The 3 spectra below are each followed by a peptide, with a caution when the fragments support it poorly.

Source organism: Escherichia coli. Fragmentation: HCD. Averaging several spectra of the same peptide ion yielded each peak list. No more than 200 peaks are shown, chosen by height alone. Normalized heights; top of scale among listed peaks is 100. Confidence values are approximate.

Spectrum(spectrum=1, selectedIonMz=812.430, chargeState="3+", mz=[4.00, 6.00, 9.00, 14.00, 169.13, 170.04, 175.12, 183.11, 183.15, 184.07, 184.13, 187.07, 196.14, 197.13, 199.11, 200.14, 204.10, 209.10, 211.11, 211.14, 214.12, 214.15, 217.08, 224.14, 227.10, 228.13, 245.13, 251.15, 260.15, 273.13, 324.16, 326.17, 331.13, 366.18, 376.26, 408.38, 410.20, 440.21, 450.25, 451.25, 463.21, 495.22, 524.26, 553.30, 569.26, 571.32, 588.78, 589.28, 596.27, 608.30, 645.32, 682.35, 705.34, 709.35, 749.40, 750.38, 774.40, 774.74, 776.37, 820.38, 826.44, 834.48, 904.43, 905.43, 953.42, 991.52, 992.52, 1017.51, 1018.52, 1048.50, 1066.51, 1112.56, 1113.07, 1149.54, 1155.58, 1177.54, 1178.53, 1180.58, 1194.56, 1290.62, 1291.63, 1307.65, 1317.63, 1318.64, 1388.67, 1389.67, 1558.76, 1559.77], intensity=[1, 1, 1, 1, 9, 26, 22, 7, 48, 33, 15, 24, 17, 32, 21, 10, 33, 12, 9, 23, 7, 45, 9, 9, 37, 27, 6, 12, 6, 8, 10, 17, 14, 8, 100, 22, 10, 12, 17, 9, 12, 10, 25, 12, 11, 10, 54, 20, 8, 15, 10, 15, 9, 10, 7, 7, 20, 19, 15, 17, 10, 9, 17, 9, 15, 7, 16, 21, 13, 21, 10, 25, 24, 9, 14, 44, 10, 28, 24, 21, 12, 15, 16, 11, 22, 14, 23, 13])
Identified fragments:
175.12	y1
463.21	y3
705.34	y5
776.37	y6
904.43	y7
1017.51	y8
1180.58	y9
1317.63	y10
1388.67	y11
1558.76	y13
774.74	y20^3+
211.14	b2
991.52	y17-NH3^2+
183.15	a2
905.43	y7 iso1
1018.52	y8 iso1
1318.64	y10 iso1
1389.67	y11 iso1
1559.77	y13 iso1
Interpretation: LPPEVN(+0.98)LIAVAHYLQALEC(+57.02)QR
ID confidence: 0.99
Other contenders: none close
Chemical formula: C109H175N29O32S
Protein match: Hydrogenase-2 large chain (hybC, P0ACE0)

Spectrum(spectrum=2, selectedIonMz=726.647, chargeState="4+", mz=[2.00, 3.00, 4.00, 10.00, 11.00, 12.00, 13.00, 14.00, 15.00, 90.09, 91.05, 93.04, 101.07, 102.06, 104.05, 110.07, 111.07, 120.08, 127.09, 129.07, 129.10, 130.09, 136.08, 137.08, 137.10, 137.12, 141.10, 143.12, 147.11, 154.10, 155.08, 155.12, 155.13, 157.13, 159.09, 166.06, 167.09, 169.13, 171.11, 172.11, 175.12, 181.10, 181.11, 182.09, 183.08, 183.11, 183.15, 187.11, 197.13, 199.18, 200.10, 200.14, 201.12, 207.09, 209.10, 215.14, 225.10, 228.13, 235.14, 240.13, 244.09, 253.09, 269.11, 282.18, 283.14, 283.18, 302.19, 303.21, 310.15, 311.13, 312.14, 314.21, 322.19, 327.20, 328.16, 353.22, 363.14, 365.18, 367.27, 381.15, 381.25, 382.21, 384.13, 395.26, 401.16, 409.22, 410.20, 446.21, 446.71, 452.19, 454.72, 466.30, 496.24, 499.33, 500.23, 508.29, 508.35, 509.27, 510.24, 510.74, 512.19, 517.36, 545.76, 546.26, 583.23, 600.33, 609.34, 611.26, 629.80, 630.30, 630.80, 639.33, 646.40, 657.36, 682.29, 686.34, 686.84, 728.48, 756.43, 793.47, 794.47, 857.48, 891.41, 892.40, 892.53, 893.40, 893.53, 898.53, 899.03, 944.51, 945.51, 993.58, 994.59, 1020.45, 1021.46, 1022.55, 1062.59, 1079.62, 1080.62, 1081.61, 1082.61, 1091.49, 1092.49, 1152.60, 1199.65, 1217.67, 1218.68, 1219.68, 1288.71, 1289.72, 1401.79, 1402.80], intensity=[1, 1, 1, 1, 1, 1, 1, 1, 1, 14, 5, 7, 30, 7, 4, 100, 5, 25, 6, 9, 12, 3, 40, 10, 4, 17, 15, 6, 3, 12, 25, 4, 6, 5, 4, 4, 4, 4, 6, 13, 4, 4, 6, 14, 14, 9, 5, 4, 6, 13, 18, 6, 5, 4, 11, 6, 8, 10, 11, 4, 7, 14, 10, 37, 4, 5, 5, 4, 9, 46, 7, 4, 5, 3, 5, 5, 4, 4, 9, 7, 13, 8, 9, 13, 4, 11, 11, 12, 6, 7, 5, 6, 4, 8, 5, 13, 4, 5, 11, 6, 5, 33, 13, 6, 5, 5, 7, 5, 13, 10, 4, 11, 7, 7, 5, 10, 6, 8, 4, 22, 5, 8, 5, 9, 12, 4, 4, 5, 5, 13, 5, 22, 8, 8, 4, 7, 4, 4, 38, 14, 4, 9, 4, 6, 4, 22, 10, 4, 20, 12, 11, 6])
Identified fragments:
155.13	y1
517.36	y4
646.40	y5
793.47	y6
892.53	y7
993.58	y8
1080.62	y9
1217.67	y10
609.34	y10^2+
1288.71	y11
1401.79	y12
898.53	y16^2+
200.10	b2
328.16	b3
137.12	y1-H2O
1199.65	y10-H2O
600.33	y10-H2O^2+
182.09	b2-H2O
183.08	b2-NH3
310.15	b3-H2O
311.13	b3-NH3
409.22	b4-H2O
410.20	b4-NH3
508.29	b5-H2O
509.27	b5-NH3
639.33	b6-H2O
891.41	b8-H2O
892.40	b8-NH3
446.21	b8-H2O^2+
1020.45	b9-NH3
510.24	b9-H2O^2+
1091.49	b10-NH3
545.76	b10-H2O^2+
629.80	b12-H2O^2+
686.34	b13-H2O^2+
101.07	a1
172.11	a2
169.13	internal PV-CO
181.11	internal AH-CO
183.11	internal TV-H2O
197.13	internal PV
200.14	internal QV-CO
201.12	internal TV
207.09	internal HS-H2O
209.10	internal AH
225.10	internal HS
228.13	internal QV
240.13	internal APA
244.09	internal DQ
253.09	internal HD
269.11	internal MH
282.18	internal PAL
322.19	internal IAH
327.20	internal QVV
353.22	internal APAL
381.15	internal HDQ
384.13	internal MHD
395.26	internal PALI
452.19	internal HDQA
508.35	internal PALII
512.19	internal MHDQ
102.06	Imm-E
104.05	Imm-M
110.07	Imm-H
120.08	Imm-F
111.07	Imm-H iso1
283.18	internal PAL iso1
312.14	b3-NH3 iso1
446.71	b8-H2O^2+ iso1
510.74	b9-H2O^2+ iso1
546.26	b10-H2O^2+ iso1
630.30	b12-H2O^2+ iso1
630.80	b12-H2O^2+ iso2
686.84	b13-H2O^2+ iso1
794.47	y6 iso1
893.40	b8-NH3 iso1
893.53	y7 iso1
899.03	y16^2+ iso1
994.59	y8 iso1
1021.46	b9-NH3 iso1
1081.61	y9 iso1
1082.61	y9 iso2
1092.49	b10-NH3 iso1
1218.68	y10 iso1
1219.68	y10 iso2
1289.72	y11 iso1
1402.80	y12 iso1
Interpretation: QAQVVMHDQAPALIIAHSTVFEPVR(+10.01)K(+8.01)
ID confidence: 0.99
Other contenders: none close
Chemical formula: C117[13C]12H209N31[15N]6O36S
Protein match: Dipeptide-binding protein (dppA, P23847)

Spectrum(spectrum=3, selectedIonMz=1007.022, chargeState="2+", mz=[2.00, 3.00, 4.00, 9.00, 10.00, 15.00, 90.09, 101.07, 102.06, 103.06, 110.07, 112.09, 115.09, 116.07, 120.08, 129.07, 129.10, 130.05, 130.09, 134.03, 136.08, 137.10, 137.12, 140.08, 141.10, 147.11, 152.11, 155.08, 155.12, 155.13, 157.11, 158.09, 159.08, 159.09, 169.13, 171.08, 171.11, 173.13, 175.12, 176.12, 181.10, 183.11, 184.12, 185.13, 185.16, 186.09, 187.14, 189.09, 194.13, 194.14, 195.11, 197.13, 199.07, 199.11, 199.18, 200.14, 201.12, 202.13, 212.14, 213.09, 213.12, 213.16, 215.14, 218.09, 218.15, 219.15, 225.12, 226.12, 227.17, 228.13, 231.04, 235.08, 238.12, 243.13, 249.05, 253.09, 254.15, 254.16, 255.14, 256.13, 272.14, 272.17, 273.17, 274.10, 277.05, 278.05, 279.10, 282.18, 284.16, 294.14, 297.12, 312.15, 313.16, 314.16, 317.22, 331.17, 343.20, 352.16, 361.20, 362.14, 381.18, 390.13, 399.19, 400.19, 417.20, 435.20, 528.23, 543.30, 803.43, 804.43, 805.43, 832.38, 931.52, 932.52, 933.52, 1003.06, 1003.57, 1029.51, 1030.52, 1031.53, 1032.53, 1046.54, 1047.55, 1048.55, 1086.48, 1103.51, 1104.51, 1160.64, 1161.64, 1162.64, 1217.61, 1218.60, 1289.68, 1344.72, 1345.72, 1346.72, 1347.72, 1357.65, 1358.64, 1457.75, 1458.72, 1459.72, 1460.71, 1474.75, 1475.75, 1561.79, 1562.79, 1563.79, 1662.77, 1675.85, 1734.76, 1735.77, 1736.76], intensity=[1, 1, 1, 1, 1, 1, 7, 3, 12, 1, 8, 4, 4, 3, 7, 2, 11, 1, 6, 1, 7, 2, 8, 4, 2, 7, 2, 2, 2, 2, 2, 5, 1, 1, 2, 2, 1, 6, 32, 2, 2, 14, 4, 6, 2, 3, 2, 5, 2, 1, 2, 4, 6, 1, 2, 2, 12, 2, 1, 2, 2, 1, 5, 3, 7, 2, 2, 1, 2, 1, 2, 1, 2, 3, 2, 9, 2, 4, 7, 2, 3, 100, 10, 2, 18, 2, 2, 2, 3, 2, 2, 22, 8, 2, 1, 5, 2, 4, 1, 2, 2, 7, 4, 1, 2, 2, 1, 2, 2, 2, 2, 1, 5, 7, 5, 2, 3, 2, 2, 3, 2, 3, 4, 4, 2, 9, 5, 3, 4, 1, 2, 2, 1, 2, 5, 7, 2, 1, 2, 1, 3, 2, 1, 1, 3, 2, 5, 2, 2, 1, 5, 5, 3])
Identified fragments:
147.11	y1
218.15	y2
317.22	y3
201.12	b2
129.10	y1-H2O
130.09	y1-NH3
200.14	y2-H2O
183.11	b2-H2O
312.15	b3-H2O
173.13	a2
101.07	Imm-Q
102.06	Imm-E
103.06	Imm-E iso1
184.12	b2-H2O iso1
202.13	b2 iso1
219.15	y2 iso1
313.16	b3-H2O iso1
314.16	b3-H2O iso2
Interpretation: ISELSEGQIDTLR(+10.01)DEVAK
ID confidence: 0.60
Other contenders: none close